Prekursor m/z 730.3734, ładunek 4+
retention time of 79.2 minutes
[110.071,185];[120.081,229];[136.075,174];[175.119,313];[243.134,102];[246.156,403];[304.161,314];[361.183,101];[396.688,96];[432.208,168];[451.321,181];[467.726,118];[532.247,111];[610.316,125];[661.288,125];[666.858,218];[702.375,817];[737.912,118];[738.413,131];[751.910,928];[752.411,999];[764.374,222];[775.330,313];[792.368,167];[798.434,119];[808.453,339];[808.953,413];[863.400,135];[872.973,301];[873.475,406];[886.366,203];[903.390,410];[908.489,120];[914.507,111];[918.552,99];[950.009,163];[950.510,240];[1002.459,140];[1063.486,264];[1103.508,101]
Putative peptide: [TMTpro]-QTDDLRGEIAVLEATVQNNQDER
Confidence in the match: firm, 99%
Other possibilities: n/a
Mass error: -2.0 ppm
Intensity explained: 72%
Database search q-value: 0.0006
Protein: Early endosome antigen 1 (EEA1, Q15075)
Position in protein: 1270-1292
Precursor neutral mass: 2917.464 Da
Order not fixed by the main ion series: Q1-D4, L5-E8, N19-D21
Fragment annotation: {"y1": 175.119, "EI internal": 243.134, "y2": 304.161, "b8^2": 610.316, "y5": 661.288, "b9^2": 666.858, "b10^2": 702.375, "b11^2": 751.910, "b11^2 M+1": 752.411, "b4": 764.374, "y6": 775.330, "b12^2": 808.453, "b12^2 M+1": 808.953, "b13^2": 872.973, "b13^2 M+1": 873.475, "y7-NH3": 886.366, "y7": 903.390, "b14^2": 908.489, "b15-H2O^2": 950.009, "b15-NH3^2": 950.510, "y8": 1002.459, "y9": 1103.508}

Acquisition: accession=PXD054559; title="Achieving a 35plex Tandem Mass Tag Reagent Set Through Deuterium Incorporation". Sample organism: Homo sapiens. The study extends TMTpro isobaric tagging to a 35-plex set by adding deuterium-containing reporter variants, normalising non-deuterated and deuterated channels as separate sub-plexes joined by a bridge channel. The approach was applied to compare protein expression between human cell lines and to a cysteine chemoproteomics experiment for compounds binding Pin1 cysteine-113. The sample: material: cells. Protein cleavage by trypsin. Fragmentation used: HCD.